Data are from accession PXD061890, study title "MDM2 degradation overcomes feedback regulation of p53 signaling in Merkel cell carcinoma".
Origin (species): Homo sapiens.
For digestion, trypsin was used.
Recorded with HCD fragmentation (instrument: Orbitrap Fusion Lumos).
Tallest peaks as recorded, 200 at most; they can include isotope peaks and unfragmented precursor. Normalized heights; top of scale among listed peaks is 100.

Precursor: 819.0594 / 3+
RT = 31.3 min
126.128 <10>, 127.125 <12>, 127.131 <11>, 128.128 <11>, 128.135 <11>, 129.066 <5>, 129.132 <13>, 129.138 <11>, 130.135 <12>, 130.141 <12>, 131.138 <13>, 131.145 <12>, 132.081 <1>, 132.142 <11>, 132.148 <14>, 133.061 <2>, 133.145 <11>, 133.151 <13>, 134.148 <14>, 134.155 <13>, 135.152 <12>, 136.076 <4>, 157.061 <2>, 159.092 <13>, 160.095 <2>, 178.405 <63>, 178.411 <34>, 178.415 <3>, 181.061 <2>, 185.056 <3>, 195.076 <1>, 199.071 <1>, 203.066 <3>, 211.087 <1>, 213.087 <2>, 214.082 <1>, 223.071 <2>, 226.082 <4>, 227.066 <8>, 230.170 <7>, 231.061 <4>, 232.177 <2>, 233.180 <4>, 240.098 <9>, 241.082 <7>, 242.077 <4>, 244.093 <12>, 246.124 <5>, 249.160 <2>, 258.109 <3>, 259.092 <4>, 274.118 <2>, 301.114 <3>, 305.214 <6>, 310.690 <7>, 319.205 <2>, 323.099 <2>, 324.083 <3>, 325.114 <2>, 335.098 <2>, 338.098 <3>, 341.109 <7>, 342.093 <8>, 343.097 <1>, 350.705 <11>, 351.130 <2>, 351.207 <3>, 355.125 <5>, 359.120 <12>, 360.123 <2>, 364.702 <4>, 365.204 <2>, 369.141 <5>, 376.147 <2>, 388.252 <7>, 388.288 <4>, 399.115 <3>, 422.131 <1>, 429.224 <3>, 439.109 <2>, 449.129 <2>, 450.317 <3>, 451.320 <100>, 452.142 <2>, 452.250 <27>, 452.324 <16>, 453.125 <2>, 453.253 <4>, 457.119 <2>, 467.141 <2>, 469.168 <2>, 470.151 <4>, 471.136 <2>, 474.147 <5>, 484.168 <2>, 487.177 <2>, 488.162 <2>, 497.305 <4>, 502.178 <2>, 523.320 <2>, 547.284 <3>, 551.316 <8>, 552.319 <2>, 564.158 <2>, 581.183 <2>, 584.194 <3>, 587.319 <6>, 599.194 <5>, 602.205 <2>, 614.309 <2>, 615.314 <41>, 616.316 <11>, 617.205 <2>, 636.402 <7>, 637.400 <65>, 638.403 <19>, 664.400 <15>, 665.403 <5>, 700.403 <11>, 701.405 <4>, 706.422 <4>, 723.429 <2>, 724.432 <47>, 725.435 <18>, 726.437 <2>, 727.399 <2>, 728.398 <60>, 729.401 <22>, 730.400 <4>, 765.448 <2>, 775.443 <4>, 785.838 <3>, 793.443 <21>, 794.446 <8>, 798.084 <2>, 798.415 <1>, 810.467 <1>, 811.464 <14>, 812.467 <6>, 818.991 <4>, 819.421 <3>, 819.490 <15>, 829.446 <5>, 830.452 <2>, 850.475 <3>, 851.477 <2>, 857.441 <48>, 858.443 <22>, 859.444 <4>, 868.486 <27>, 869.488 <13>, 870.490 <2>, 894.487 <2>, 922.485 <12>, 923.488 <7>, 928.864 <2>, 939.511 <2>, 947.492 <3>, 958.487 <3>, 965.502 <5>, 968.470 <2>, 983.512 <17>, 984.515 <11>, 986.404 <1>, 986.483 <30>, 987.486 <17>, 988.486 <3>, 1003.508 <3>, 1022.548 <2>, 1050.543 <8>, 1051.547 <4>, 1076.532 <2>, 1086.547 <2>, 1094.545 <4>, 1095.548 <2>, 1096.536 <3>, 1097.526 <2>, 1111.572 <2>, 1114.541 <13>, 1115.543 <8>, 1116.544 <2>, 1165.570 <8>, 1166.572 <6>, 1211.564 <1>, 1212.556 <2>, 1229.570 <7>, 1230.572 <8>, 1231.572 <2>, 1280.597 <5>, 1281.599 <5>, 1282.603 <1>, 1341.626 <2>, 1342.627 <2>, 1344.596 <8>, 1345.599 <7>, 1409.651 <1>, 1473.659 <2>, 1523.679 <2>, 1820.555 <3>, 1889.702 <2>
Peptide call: (+304.21)-M(+15.99)YIEEQDDQDGSSWK(+304.21) (99%)
Modifications: a TMTpro tag on the N-terminus, oxidation on M1 and a TMTpro tag on K15 | Molecular formula: C93[13C]14H161N21[15N]4O38S | Monoisotopic mass: 2454.1506 Da | Explained intensity: 77% | Cleavages seen: 14 of 14 | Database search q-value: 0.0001 | Protein's organism: Homo sapiens | Observed mass: 2454.156 Da | Order not fixed by the main ion series: none
Fragment assignments:
126.13 tag reporter
127.13 tag reporter
127.13 tag reporter
128.13 tag reporter
128.14 tag reporter
129.13 tag reporter
129.14 tag reporter
130.14 tag reporter
130.14 tag reporter
131.14 tag reporter
131.15 tag reporter
132.14 tag reporter
132.15 tag reporter
133.15 tag reporter
133.15 tag reporter
134.15 tag reporter
134.16 tag reporter
135.15 tag reporter
136.08 immonium Y
159.09 immonium W
160.10 immonium W isotope
203.07 int. DD-CO
231.06 int. DD
240.10 int. EQ-H2O
241.08 int. EE-H2O
244.09 int. QD
246.12 int. SW-CO
258.11 int. EQ
259.09 int. EE
274.12 int. SW
301.11 int. QDG
305.21 intact tag
310.69 y2-NH3++
319.21 y2++
359.12 int. QDD
360.12 int. QDD isotope
451.32 y1
452.25 b1
452.32 y1 isotope
453.25 b1 isotope
474.15 int. DDQD
487.18 int. QDDQ
488.16 int. EQDD
502.18 int. EEQD
547.28 y7-H2O++
551.32 b2-CH4SO
552.32 b2-CH4SO isotope
587.32 a2
615.31 b2
616.32 b2 isotope
637.40 y2
638.40 y2 isotope
664.40 b3-CH4SO
665.40 b3-CH4SO isotope
700.40 a3
701.41 a3 isotope
706.42 y3-H2O
724.43 y3
725.44 y3 isotope
726.44 y3 2nd isotope
728.40 b3
729.40 b3 isotope
730.40 b3 2nd isotope
793.44 b4-CH4SO
794.45 b4-CH4SO isotope
811.46 y4
812.47 y4 isotope
829.45 a4
830.45 a4 isotope
850.48 y5-H2O
851.48 y5-H2O isotope
857.44 b4
858.44 b4 isotope
859.44 b4 2nd isotope
868.49 y5
869.49 y5 isotope
870.49 y5 2nd isotope
922.49 b5-CH4SO
923.49 b5-CH4SO isotope
958.49 a5
965.50 y6-H2O
968.47 b5-H2O
983.51 y6
984.52 y6 isotope
986.48 b5
987.49 b5 isotope
988.49 b5 2nd isotope
1050.54 b6-CH4SO
1051.55 b6-CH4SO isotope
1086.55 a6
1094.55 y7-NH3
1095.55 y7-NH3 isotope
1096.54 b6-H2O
1111.57 y7
1114.54 b6
1115.54 b6 isotope
1116.54 b6 2nd isotope
1165.57 b7-CH4SO
1166.57 b7-CH4SO isotope
1211.56 b7-H2O
1229.57 b7
1230.57 b7 isotope
1231.57 b7 2nd isotope
1280.60 b8-CH4SO
1281.60 b8-CH4SO isotope
1282.60 b8-CH4SO 2nd isotope
1341.63 y9
1342.63 y9 isotope
1344.60 b8
1345.60 b8 isotope
1523.68 b10-CH4SO